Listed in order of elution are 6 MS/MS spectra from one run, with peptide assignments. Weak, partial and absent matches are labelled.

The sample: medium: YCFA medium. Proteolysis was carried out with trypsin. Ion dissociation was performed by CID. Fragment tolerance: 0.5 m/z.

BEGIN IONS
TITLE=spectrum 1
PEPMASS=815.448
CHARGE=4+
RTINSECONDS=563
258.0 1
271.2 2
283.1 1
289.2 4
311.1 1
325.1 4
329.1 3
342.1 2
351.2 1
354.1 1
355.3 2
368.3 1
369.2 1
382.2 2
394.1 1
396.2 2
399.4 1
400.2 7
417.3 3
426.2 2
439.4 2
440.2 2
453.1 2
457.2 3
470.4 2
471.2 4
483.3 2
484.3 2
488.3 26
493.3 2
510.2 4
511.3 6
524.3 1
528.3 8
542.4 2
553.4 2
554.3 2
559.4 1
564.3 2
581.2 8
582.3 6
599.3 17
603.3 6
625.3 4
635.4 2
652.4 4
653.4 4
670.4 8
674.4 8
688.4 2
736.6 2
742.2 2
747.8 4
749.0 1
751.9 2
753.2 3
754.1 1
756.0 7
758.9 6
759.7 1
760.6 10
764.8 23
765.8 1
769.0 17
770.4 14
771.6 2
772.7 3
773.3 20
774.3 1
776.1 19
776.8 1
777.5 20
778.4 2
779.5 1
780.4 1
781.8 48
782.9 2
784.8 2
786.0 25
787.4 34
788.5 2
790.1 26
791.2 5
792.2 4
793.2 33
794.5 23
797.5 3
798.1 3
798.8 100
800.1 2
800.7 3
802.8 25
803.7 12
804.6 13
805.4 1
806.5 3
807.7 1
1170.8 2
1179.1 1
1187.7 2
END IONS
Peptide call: VIAAAGIGKMISDSLNLGGALQQSIGGVETLFK [unlikely]
Peaks accounted for:
mz,ion
793.2,y7
802.8,y16^2
355.3,b4
483.3,b6
781.8,b9
782.9,b9 isotope

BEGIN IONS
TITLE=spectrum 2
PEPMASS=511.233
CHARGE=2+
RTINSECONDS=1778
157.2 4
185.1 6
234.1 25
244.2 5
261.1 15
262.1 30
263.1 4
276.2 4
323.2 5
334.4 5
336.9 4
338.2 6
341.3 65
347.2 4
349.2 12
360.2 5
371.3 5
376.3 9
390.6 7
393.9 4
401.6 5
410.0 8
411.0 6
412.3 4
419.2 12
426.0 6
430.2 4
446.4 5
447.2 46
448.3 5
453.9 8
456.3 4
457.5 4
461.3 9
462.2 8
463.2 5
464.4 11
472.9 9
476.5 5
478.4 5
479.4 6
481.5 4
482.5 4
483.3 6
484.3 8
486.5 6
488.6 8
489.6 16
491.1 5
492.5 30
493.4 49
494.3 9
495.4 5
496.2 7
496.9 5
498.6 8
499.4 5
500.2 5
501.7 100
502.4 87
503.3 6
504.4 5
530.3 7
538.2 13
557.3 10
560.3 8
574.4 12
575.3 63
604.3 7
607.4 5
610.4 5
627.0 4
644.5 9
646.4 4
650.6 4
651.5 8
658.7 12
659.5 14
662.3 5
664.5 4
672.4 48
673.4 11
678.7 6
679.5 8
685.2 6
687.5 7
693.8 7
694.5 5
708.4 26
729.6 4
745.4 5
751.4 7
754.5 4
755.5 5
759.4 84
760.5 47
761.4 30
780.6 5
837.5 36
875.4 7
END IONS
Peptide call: none found

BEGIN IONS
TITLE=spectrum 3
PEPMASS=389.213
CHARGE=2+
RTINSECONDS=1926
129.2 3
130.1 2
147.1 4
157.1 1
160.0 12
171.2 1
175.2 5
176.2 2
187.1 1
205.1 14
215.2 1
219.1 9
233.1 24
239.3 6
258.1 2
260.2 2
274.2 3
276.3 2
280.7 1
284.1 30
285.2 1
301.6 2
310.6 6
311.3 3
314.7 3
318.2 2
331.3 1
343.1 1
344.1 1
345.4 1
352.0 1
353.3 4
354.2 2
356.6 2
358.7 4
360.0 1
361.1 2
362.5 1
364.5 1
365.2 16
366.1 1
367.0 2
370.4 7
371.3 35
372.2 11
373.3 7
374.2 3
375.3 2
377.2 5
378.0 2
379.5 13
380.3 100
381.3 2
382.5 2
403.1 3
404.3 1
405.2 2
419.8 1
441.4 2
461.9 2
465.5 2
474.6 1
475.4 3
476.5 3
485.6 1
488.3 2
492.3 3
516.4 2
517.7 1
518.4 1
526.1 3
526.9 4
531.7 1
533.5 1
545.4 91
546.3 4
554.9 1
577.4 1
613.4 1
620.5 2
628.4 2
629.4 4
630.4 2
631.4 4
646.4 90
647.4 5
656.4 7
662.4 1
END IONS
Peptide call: MTGDLLK [probable]
Monoisotopic mass: 776.4102 Da; Backbone bonds with an ion: 5 of 6; Residues the ladder does not order: G3-D4
Peaks accounted for:
mz,ion
147.1,y1
260.2,y2
373.3,y3
545.4,y5
646.4,y6
233.1,b2
631.4,b6
129.2,y1-18
628.4,y6-18
629.4,y6-17
205.1,a2
380.3,prec-18^2
546.3,y5 isotope
630.4,y6-17 isotope
647.4,y6 isotope

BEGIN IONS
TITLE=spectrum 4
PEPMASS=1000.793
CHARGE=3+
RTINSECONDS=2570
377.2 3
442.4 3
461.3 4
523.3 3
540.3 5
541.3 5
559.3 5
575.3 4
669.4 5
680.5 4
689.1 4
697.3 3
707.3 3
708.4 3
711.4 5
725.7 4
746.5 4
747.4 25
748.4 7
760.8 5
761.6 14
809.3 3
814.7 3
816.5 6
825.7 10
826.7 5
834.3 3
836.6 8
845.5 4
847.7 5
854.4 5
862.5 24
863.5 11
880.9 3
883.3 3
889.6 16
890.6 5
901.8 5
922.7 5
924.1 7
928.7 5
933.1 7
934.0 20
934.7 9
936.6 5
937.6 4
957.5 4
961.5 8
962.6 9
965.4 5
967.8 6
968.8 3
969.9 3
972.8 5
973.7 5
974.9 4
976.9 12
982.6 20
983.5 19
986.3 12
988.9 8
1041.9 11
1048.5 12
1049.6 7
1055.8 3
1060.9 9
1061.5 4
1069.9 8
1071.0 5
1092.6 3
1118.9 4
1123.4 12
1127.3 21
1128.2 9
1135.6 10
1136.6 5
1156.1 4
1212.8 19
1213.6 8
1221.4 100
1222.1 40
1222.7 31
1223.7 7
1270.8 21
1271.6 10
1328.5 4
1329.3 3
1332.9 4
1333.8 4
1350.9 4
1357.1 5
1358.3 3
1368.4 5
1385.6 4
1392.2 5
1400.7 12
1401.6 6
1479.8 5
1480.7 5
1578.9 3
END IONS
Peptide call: unassigned

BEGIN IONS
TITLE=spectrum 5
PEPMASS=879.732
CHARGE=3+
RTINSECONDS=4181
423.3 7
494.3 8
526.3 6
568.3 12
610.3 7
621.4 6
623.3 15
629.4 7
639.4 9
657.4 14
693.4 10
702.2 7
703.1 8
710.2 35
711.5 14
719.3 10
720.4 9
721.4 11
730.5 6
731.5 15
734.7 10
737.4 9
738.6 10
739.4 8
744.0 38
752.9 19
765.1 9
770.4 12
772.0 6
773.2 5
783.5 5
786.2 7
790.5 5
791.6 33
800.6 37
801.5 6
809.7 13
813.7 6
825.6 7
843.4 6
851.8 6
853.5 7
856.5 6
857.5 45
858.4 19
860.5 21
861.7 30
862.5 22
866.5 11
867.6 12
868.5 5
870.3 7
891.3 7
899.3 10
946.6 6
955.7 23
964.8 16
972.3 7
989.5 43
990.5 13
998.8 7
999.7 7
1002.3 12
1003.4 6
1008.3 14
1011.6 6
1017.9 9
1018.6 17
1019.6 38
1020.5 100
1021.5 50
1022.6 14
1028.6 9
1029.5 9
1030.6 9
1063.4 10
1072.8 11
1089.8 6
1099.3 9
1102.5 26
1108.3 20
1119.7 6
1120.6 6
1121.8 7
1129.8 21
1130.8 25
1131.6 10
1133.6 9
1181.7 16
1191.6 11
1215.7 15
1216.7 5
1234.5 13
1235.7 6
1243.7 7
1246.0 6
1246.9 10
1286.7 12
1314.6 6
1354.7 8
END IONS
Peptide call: no confident match

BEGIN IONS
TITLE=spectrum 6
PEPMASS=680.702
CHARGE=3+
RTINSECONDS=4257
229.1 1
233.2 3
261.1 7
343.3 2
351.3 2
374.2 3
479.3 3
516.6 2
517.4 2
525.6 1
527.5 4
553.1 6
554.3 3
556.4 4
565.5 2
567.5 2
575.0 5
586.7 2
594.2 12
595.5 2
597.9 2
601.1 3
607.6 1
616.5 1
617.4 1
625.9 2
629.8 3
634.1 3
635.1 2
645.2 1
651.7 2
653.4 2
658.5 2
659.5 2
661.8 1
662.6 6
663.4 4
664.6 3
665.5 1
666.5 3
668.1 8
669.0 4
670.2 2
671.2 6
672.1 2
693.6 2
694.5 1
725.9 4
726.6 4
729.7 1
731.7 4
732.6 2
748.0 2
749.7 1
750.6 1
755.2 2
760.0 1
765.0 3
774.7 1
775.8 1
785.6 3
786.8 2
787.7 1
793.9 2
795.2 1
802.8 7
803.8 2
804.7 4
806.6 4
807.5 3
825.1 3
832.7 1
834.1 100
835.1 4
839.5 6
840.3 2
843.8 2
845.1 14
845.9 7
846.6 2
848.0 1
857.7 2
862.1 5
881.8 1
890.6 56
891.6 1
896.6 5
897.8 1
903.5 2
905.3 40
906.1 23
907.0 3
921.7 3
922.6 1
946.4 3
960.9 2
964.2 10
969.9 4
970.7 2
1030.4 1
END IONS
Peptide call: no confident match